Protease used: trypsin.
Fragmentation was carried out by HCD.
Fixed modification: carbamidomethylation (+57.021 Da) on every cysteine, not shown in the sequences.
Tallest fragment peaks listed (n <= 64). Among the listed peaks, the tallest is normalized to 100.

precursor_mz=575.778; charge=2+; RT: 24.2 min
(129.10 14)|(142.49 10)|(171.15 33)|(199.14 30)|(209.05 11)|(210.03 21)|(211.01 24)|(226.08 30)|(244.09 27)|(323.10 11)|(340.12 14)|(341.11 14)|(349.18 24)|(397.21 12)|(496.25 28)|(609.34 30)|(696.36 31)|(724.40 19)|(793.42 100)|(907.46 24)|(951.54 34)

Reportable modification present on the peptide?
None to report.

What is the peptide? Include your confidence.
1) ENNPSLFSSR	99%

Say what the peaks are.
b2-H2O+ at 226.08, b2+ at 244.09, b3-H2O+ at 340.12, b3-NH3+ at 341.11, y3+ at 349.18, y7++ at 397.21, y4+ at 496.25, y5+ at 609.34, y6+ at 696.36, y7+ at 793.42, y8+ at 907.46

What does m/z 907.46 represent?
The ion at m/z 907.46 is y8+, corresponding to the last 8 residues (NPSLFSSR), charge 1+.

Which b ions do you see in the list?
b2.

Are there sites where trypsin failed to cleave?
It has none.

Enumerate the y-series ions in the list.
y3, y4, y5, y6, y7 and y8.